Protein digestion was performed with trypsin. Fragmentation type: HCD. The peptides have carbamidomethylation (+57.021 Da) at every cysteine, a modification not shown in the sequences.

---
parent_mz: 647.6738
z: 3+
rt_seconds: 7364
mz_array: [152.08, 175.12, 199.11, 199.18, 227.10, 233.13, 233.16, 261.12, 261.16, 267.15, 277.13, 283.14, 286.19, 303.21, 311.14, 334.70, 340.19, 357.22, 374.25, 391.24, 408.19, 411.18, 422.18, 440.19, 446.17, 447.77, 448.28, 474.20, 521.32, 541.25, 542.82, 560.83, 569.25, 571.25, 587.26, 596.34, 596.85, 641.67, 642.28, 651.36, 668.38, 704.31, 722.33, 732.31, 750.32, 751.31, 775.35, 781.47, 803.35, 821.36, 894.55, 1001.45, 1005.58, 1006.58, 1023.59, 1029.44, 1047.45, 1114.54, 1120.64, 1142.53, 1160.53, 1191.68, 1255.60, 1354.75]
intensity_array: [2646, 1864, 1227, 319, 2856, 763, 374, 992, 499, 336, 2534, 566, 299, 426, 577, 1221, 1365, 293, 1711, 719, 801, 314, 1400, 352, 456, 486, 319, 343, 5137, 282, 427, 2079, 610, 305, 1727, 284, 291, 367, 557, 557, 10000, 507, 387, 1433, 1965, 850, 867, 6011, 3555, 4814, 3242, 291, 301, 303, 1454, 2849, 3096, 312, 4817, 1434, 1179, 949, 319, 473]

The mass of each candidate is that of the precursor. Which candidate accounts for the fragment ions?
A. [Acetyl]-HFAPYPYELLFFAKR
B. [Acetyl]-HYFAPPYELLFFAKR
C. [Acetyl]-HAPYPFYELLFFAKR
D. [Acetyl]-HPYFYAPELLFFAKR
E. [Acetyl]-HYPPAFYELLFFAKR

D

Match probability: 99%
Fragment matches: 668.38 y5, 781.47 y6, 521.32 y4, 1120.64 y9, 821.36 b6, 803.35 b6-H2O, 894.55 y7, 1047.45 b8, 227.10 int. PE, 1029.44 b8-H2O, 152.08 a1, 277.13 b2, 560.83 y9(2+), 750.32 b5, 175.12 y1, 587.26 b4, 374.25 y3, 1023.59 y8, 1142.53 b9-H2O, 732.31 b5-H2O, 422.18 b3-H2O, 340.19 int. PEL, 199.11 int. PE-CO, 334.70 y5(2+), 1160.53 b9, 261.12 int. PY, 1191.68 y10, 408.19 int. PYF, 233.13 int. PY-CO, 391.24 y6(2+), 569.25 b4-H2O, 311.14 int. YF, 283.14 int. YF-CO, 651.36 y5-NH3, 261.16 y4(2+), 447.77 y7(2+), 1354.75 y11, 303.21 y2, 722.33 a5, 641.67 precursor-H2O(3+), 440.19 b3, 474.20 int. YFY, 1255.60 b10-H2O, 411.18 b6(2+), 571.25 int. PYFY, 1006.58 y8-H2O M+1, 1005.58 y8-H2O, 286.19 y2-NH3, 357.22 y3-NH3, 596.85 y10(2+) M+1, 596.34 y10(2+)